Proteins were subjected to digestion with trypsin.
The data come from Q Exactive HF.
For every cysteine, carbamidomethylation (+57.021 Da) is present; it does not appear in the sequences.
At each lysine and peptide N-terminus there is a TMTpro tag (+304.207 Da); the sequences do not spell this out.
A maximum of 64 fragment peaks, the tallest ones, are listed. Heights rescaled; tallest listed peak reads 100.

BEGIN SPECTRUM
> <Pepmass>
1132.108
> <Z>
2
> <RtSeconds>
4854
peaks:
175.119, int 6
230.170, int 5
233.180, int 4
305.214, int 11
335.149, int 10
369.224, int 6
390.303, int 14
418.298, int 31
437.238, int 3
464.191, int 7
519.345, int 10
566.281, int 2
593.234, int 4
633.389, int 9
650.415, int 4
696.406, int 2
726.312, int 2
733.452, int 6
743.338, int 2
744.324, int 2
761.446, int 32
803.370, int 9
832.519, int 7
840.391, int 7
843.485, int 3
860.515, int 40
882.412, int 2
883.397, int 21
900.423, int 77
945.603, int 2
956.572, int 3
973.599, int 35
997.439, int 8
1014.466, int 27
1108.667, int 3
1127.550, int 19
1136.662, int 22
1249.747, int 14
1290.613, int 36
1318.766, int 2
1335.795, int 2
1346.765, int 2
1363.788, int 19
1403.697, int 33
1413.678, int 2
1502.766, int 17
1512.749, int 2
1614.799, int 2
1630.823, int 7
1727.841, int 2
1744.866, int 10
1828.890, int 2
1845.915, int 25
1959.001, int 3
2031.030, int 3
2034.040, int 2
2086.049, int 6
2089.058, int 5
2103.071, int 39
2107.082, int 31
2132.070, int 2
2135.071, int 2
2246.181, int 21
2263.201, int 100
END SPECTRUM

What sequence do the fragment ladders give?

A precursor at m/z 1132.108 with charge 2+ means a neutral mass of 2262.201 Da.

Series: y; read from: C-terminus; start: water plus a proton (19.018):
y1 175.119: +156.101 = R
y2 335.149: +160.030 = C(+57.02)
y3 464.191: +129.042 = E
y4 593.234: +129.043 = E
y6 803.370: +210.136 = a gap consistent with L/I + P
y7 900.423: +97.053 = P
y8 1014.466: +114.043 = N
y9 1127.550: +113.084 = L/I
y10 1290.613: +163.063 = Y
y11 1403.697: +113.084 = L/I
y12 1502.766: +99.069 = V
y13 1630.823: +128.057 = Q
y14 1744.866: +114.043 = N
y15 1845.915: +101.049 = T
Going from the last y ion to the whole peptide (MH+): 417.29 = L/I with the terminal +304.21

b ions in order from the N-terminus, measured from a proton (1.007):
b1 418.298: +417.291 = L/I with the terminal +304.21
b2 519.345: +101.047 = T
b3 633.389: +114.044 = N
b4 761.446: +128.057 = Q
b5 860.515: +99.069 = V
b6 973.599: +113.084 = L/I
b7 1136.662: +163.063 = Y
b8 1249.747: +113.085 = L/I
b9 1363.788: +114.041 = N

So far the sequence reads LTNQVLYLNP<210.136>EECR, with masses in place of the unread parts. L is written for L/I.

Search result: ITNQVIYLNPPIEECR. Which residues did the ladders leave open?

210.136 Da is PI, whose residues add up to 210.137.
Its calculated mass is 2262.200 Da, and the precursor gives 2262.201.

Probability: 0.99
Explained peaks:
mz,ion
175.12,y1
305.21,tag ion
335.15,y2
390.30,a1
418.30,b1
437.24,internal PPIE
464.19,y3
519.35,b2
566.28,internal PPIEE
593.23,y4
633.39,b3
726.31,internal PPIEEC
733.45,a4
761.45,b4
803.37,y6
832.52,a5
843.49,b5-NH3
860.52,b5
882.41,y7-H2O
883.40,y7-NH3
900.42,y7
945.60,a6
956.57,b6-NH3
973.60,b6
997.44,y8-NH3
1014.47,y8
1108.67,a7
1127.55,y9
1136.66,b7
1249.75,b8
1290.61,y10
1335.80,a9
1346.77,b9-NH3
1363.79,b9
1403.70,y11
1502.77,y12
1630.82,y13
1727.84,y14-NH3
1744.87,y14
1828.89,y15-NH3
1845.92,y15
2263.20,precursor